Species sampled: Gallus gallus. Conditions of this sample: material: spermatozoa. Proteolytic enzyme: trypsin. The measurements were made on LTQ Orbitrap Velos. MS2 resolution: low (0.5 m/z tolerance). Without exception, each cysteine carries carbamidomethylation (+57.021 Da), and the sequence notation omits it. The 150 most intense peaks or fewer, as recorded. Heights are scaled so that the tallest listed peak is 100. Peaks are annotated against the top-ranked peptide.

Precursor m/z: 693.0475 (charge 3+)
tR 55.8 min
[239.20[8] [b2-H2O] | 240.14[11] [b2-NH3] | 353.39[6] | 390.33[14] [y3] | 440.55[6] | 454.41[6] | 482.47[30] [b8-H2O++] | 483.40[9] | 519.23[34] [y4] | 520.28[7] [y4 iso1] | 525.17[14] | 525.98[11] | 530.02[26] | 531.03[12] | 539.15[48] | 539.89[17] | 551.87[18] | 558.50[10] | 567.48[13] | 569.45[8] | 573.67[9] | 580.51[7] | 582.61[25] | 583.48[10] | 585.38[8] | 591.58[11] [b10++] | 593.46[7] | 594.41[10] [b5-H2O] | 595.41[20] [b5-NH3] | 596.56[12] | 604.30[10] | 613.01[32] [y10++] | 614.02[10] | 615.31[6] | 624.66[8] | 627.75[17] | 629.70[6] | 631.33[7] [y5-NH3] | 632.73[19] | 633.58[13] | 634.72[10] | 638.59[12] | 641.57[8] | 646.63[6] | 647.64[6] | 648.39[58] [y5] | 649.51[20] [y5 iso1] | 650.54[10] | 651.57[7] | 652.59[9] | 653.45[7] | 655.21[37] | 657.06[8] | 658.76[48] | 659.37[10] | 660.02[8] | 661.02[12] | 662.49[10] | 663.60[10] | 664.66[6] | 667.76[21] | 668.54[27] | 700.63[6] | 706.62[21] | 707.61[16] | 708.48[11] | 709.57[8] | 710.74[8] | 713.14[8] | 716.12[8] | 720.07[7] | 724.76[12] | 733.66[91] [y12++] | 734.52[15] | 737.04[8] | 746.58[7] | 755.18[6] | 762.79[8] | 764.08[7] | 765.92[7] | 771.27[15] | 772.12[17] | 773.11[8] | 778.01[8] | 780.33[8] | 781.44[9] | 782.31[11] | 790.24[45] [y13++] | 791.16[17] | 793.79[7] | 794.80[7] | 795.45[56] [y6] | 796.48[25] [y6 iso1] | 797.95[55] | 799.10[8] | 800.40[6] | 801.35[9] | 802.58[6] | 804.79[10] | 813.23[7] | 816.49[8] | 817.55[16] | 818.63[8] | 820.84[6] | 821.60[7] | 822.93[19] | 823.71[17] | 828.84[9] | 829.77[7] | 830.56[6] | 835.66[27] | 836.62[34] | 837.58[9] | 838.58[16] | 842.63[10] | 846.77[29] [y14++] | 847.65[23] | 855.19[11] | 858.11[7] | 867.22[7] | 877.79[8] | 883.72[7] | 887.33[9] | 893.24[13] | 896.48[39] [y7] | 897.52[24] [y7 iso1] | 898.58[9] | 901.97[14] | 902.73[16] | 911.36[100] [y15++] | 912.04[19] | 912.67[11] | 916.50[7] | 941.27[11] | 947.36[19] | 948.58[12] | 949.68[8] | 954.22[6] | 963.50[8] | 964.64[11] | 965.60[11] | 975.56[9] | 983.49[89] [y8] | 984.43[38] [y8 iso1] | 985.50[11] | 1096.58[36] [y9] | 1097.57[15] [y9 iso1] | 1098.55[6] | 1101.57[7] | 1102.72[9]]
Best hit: QKELLLQKLSTFEETNR (0.99)
Modified residues: none
Elemental formula: C91H153N25O30
Error: -0.4 ppm
Source protein: Outer dense fiber protein 2 (ODF2, Q5ZKK5)